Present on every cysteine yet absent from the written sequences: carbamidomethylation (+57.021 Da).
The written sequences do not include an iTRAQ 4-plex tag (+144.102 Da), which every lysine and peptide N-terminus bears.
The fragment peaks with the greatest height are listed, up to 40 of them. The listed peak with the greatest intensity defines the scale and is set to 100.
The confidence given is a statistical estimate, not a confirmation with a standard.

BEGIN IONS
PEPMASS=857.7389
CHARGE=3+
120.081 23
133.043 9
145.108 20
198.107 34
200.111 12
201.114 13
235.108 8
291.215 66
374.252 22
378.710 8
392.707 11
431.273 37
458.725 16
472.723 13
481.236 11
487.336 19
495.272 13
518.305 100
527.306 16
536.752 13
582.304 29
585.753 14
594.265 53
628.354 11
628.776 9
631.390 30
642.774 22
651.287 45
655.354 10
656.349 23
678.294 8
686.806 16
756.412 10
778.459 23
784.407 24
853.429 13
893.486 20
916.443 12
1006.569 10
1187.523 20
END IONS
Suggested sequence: RPEEQCQDNAELDFISGM(ox)K (prob. 99%)
Mods: oxidation on M18
Calculated mass: 2570.1985 Da
Error: -1.4 ppm
Intensity explained: 81%
Backbone bonds with an ion: 11 of 18
Protein match: A-kinase anchor protein 4 (Akap4, Q60662)
Position in protein: 671-689
Order taken from the database: R1-E3, E11-I15, G17-M18
Peak assignments:
120.081 → F immonium
133.043 → C(cam) immonium
145.108 → intact tag
291.215 → y1
374.252 → y2-CH4SO
392.707 → b5++
431.273 → y3-CH4SO
472.723 → b6++
495.272 → y3
518.305 → y4-CH4SO
527.306 → b3
536.752 → b7++
582.304 → y4
585.753 → b8-NH3++
594.265 → b8++
628.354 → a4
631.390 → y5-CH4SO
642.774 → b9-NH3++
651.287 → b9++
656.349 → b4
678.294 → b10-NH3++
686.806 → b10++
756.412 → a5
778.459 → y6-CH4SO
784.407 → b5
893.486 → y7-CH4SO
1006.569 → y8-CH4SO
1187.523 → b8

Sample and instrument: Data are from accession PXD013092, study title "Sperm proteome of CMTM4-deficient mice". Organism of origin: Mus musculus. The digest was prepared with trypsin. What were the spectra measured on? Q Exactive.